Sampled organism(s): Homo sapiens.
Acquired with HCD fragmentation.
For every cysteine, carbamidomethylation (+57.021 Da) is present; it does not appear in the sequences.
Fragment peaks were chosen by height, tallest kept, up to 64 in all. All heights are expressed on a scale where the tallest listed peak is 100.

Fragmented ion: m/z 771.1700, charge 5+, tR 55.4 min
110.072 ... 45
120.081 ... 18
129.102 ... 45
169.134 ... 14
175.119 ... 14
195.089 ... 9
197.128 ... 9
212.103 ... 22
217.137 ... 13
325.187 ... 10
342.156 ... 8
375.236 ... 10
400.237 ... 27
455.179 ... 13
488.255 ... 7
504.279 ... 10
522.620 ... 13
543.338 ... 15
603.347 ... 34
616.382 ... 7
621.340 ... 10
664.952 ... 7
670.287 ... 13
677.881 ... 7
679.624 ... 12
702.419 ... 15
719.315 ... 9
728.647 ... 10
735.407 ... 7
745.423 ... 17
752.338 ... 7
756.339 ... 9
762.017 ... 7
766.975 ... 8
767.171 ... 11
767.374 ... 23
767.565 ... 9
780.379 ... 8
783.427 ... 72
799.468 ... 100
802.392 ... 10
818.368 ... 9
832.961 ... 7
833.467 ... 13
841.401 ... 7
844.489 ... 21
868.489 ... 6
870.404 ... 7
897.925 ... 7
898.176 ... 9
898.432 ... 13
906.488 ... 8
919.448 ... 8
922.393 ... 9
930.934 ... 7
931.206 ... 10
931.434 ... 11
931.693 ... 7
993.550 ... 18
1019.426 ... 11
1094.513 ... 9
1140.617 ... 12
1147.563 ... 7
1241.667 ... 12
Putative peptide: [+42.0106]-QMLDSGADYLHLDVMDGHFVPNITFGHPVVESLR
Conf.: 90%
Modifications: acetylation on the N-terminus | Calculated mass: 3850.8447 Da | Precursor error: -8.1 ppm | Explained intensity: 55% | Bond coverage: 13 of 33 | Protein: Ribulose-phosphate 3-epimerase-like protein 1 (RPEL1, Q2QD12) | Position in protein: 25-58 | Residues the ladder does not order: Q1-H18, P21-N22, G26-H27, S32-L33
Identified fragments: immonium H (110.072), immonium F (120.081), internal VP-28 (169.134), y1 (175.119), internal GH (195.089), internal VP (197.128), internal PN (212.103), internal PNI (325.187), internal GHF (342.156), y3 (375.236), y7^2 (400.237), y4 (504.279), y14^3 (522.620), y5 (603.347), y11^2 (621.340), y12^2 (677.881), y6 (702.419), y14^2 (783.427), y7 (799.468), y15^2 (832.961), y15^2 13C (833.467), y16^2 (906.488), y9 (993.550), y10 (1140.617), y11 (1241.667)